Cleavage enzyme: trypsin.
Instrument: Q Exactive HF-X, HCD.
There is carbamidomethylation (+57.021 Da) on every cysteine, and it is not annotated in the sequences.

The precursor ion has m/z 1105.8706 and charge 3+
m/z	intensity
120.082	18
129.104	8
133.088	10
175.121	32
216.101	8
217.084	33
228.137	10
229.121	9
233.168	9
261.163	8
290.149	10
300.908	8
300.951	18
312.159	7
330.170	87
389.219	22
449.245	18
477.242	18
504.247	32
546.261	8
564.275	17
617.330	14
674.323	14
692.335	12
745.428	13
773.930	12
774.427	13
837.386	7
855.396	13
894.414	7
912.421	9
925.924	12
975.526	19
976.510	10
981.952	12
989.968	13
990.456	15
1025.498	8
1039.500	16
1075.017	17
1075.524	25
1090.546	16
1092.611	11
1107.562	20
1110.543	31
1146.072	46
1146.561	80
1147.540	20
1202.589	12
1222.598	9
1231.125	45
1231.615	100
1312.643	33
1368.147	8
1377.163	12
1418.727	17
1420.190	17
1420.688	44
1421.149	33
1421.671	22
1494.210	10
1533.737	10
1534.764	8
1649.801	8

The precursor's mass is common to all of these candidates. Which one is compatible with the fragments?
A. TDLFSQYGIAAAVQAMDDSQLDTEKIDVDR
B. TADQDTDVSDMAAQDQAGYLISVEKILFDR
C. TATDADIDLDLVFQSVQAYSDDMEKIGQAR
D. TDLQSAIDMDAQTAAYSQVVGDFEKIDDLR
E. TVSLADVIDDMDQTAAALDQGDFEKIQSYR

A, i.e. TDLFSQYGIAAAVQAMDDSQLDTEKIDVDR. The matched b and y ions number 26 for A, 2 for B, 1 for C, 3 for D and 1 for E.

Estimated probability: 90%
Peaks accounted for:
  120.082 Imm-F
  175.121 y1
  216.101 internal SQ
  217.084 b2
  228.137 internal VQ
  229.121 internal DL
  233.168 internal LF-CO
  261.163 internal LF
  290.149 y2
  312.159 b3-H2O
  330.170 b3
  389.219 y3
  449.245 a4
  477.242 b4
  504.247 y4
  546.261 b5-H2O
  564.275 b5
  617.330 y5
  674.323 b6-H2O
  692.335 b6
  745.428 y6
  837.386 b7-H2O
  855.396 b7
  894.414 b8-H2O
  912.421 b8
  925.924 y16^2
  975.526 y8
  989.968 y17^2
  1025.498 b9
  1039.500 y18^2
  1075.017 y19^2
  1075.524 y19^2 iso1
  1090.546 y9
  1110.543 y20^2
  1146.072 y21^2
  1202.589 y22^2
  1222.598 y23-NH3^2
  1231.125 y23^2
  1312.643 y24^2
  1368.147 y25-NH3^2
  1418.727 y12
  1420.190 y26^2
  1420.688 y26^2 iso1
  1533.737 y13
  1649.801 b16-H2O